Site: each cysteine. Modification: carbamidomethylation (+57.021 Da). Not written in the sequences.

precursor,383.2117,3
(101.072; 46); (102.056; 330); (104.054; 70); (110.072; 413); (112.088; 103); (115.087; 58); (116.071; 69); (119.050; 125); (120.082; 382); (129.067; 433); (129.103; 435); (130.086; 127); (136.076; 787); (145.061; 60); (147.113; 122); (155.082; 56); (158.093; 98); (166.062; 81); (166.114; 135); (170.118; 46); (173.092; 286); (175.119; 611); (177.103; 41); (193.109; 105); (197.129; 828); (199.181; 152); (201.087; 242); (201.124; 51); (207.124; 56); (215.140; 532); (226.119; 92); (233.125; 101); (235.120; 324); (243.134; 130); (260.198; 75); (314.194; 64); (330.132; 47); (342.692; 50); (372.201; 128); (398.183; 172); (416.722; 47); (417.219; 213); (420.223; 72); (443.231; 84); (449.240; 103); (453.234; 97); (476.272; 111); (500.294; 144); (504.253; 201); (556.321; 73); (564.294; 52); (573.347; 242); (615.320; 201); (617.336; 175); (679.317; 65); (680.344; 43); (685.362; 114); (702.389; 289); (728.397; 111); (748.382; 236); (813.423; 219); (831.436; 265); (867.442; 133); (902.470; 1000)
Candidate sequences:
  LLEIDKM[Oxidation]NR - 90%
Mods: oxidation on M7 | Elemental formula: C48H86N14O16S | Theoretical neutral mass: 1146.6067 Da | Bond coverage: 3 of 8 | Order taken from the database: L1-I4, K6-N8
Fragment matches:
(101.072; 46) unassigned; (102.056; 330) imm E; (104.054; 70) imm M; (110.072; 413) unassigned; (112.088; 103) imm R-NH3; (115.087; 58) unassigned; (116.071; 69) unassigned; (119.050; 125) unassigned; (120.082; 382) unassigned; (129.067; 433) unassigned; (129.103; 435) unassigned; (130.086; 127) unassigned; (136.076; 787) unassigned; (145.061; 60) unassigned; (147.113; 122) unassigned; (155.082; 56) unassigned; (158.093; 98) y1-NH3+; (166.062; 81) unassigned; (166.114; 135) unassigned; (170.118; 46) unassigned; (173.092; 286) unassigned; (175.119; 611) y1+; (177.103; 41) unassigned; (193.109; 105) unassigned; (197.129; 828) unassigned; (199.181; 152) a2+; (201.087; 242) unassigned; (201.124; 51) unassigned; (207.124; 56) unassigned; (215.140; 532) unassigned; (226.119; 92) unassigned; (233.125; 101) unassigned; (235.120; 324) unassigned; (243.134; 130) unassigned; (260.198; 75) unassigned; (314.194; 64) unassigned; (330.132; 47) unassigned; (342.692; 50) unassigned; (372.201; 128) y3-CH4SO+; (398.183; 172) unassigned; (416.722; 47) unassigned; (417.219; 213) unassigned; (420.223; 72) unassigned; (443.231; 84) unassigned; (449.240; 103) unassigned; (453.234; 97) unassigned; (476.272; 111) unassigned; (500.294; 144) y4-CH4SO+; (504.253; 201) unassigned; (556.321; 73) unassigned; (564.294; 52) y4+; (573.347; 242) unassigned; (615.320; 201) y5-CH4SO+; (617.336; 175) unassigned; (679.317; 65) y5+; (680.344; 43) unassigned; (685.362; 114) unassigned; (702.389; 289) unassigned; (728.397; 111) unassigned; (748.382; 236) unassigned; (813.423; 219) unassigned; (831.436; 265) unassigned; (867.442; 133) unassigned; (902.470; 1000) unassigned
Probable co-eluting peptide: YPHMLSGGQR (3+, m/z 382.52): b3+ (398.183) | y4+ (417.219) | y5+ (504.253) | y6+ (617.336) | y7+ (748.382)

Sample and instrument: Experimental condition: material: cell pellet. The peptides come from proteins digested with trypsin. The mass spectrometer was Q Exactive.